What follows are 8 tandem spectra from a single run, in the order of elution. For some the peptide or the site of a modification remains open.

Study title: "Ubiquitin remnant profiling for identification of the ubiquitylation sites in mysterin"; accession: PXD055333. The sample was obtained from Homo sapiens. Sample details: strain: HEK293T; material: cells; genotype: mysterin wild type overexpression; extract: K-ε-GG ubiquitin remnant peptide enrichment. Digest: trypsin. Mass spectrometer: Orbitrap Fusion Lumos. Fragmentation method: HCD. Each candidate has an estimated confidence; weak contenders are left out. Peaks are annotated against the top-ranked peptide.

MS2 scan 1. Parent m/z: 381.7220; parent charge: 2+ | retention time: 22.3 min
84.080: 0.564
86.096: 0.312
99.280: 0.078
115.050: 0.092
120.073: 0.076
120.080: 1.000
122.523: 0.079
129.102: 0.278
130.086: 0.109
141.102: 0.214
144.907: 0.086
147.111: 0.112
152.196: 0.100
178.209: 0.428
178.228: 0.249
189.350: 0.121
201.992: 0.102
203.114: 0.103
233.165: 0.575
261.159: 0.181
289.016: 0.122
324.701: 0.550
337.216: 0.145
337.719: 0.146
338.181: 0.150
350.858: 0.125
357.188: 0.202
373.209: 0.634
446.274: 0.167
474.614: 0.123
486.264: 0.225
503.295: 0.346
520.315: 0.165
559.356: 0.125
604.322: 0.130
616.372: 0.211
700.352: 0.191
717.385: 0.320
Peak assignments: no assignments
Putative peptide: no reliable match

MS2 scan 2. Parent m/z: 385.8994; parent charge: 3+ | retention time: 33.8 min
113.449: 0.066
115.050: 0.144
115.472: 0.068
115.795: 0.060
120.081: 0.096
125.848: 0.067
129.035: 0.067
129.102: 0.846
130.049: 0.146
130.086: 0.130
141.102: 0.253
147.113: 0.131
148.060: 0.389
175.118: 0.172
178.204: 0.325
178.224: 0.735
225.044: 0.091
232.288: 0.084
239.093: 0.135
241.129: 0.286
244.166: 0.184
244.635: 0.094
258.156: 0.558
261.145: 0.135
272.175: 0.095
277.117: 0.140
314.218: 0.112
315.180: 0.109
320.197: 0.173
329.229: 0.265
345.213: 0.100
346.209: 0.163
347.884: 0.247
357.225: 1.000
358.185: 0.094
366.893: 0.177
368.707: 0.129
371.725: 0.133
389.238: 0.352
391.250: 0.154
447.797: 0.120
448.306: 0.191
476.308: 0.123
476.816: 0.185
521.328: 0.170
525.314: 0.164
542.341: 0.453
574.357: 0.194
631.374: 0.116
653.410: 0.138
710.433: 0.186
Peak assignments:
148.060,y1 +E
261.145,y2 +L
389.238,y3 +K
631.374,y4 +K(+114.04)
258.156,b2 +TR
357.225,b3 +V
525.314,b5 +PA
130.049,y1-H2O
241.129,b2-NH3
329.229,a3
Putative peptide: TRVPAK(+114.04)KLE
Match confidence: weak, 60%
Other contenders: TRVPAKK(+114.04)LE, very weak, 30%

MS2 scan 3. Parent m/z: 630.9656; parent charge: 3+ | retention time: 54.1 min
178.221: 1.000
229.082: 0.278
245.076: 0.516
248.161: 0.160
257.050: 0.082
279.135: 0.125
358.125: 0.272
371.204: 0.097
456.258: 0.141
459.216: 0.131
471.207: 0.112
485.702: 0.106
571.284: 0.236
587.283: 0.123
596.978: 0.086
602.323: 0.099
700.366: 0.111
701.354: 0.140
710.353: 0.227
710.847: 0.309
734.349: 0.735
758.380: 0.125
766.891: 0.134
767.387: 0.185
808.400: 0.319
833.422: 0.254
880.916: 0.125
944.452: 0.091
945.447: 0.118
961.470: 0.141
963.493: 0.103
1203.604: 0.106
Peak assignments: no assignments
Putative peptide: no reliable match

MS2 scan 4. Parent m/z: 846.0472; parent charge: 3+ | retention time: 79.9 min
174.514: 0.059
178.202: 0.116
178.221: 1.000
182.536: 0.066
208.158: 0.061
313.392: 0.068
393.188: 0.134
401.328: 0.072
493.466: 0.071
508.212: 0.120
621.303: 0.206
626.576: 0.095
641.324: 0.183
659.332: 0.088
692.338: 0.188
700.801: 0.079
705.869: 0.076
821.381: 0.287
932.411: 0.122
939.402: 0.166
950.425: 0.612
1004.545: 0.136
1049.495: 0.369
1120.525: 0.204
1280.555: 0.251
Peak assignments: no assignments
Putative peptide: unassigned

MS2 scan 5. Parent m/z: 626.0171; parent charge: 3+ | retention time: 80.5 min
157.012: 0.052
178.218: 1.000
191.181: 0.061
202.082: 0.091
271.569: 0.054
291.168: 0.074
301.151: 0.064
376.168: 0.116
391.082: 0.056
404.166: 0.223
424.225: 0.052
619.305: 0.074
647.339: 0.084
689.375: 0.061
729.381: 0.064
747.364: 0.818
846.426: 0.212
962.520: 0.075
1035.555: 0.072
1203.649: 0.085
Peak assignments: no assignments
Putative peptide: no confident match

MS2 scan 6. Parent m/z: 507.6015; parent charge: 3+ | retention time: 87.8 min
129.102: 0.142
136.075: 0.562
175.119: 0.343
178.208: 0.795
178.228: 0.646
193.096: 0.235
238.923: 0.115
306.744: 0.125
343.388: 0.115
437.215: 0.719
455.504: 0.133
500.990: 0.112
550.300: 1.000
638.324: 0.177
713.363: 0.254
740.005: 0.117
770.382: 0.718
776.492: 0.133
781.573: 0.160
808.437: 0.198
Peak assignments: no assignments
Putative peptide: no confident match

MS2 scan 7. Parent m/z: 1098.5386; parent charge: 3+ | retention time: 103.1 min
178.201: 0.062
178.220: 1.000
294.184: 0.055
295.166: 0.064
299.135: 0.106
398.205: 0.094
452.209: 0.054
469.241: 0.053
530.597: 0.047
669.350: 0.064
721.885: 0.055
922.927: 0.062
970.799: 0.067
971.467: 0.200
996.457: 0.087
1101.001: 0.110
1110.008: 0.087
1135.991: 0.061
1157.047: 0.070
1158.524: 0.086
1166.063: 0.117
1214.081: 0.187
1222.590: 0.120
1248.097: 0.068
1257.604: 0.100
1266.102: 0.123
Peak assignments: no assignments
Putative peptide: no peptide assigned

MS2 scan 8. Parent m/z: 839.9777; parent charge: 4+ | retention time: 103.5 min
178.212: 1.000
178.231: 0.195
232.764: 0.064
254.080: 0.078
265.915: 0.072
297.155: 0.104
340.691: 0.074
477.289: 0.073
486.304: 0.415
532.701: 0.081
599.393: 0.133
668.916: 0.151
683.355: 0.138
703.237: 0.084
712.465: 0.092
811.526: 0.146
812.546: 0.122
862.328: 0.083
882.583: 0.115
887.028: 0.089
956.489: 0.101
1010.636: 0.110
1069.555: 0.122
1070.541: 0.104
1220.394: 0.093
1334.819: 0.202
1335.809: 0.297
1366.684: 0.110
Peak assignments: no assignments
Putative peptide: unassigned